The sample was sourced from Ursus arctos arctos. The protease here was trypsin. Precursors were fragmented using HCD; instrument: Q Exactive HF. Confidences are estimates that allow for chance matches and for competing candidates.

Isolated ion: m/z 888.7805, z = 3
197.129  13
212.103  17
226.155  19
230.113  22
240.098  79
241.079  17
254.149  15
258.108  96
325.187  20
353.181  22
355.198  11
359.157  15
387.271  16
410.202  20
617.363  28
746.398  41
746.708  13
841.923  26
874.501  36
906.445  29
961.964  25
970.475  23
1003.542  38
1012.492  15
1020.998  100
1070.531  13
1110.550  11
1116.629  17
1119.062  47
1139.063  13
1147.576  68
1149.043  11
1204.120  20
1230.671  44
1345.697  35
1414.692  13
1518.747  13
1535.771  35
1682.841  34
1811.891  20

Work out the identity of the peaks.
y3 +VLR (387.271), y5 +TE (617.363), y6 +E (746.398), y7 +K (874.501), y8 +E (1003.542), y9 +L (1116.629), y10 +N (1230.671), y11 +D (1345.697), y12 +W[+3.9949] (1535.771), y13 +F (1682.841), y13^2 (841.923), y14 +E (1811.891), y14^2 (906.445), y15^2 +Q (970.475), y16^2 +T (1020.998), y17^2 +V (1070.531), y18^2 +P (1119.062), y19^2 +G (1147.576), y20^2 +I (1204.120), b2 +EQ (258.108), y12-NH3 (1518.747), y15-NH3^2 (961.964), y16-NH3^2 (1012.492), y18-NH3^2 (1110.550), y19-NH3^2 (1139.063), b2-H2O (240.098), b2-NH3 (241.079), b3-H2O (353.181), b4-H2O (410.202), a2 (230.113), internal-PV (197.129), internal-GPV (254.149), internal-GPVT (355.198), internal-TQE (359.157)

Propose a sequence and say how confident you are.
EQIGPVTQEFW[+3.9949]DNLEKETEVLR
How sure: high, 90%
Other candidates: none found

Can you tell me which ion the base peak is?
m/z: 1020.998 | Ion: y16^2 | Description: the last 16 residues (TQEFWDNLEKETEVLR), charge 2+

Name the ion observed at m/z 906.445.
It is y14^2 at m/z 906.445: the last 14 residues (EFWDNLEKETEVLR), charge 2+.

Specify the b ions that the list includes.
b2.

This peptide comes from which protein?
Apolipoprotein A-I (APOA1, A0A452S0P0, Ursus americanus), residues 85 to 106 (not unique: other genes encoding it, 1).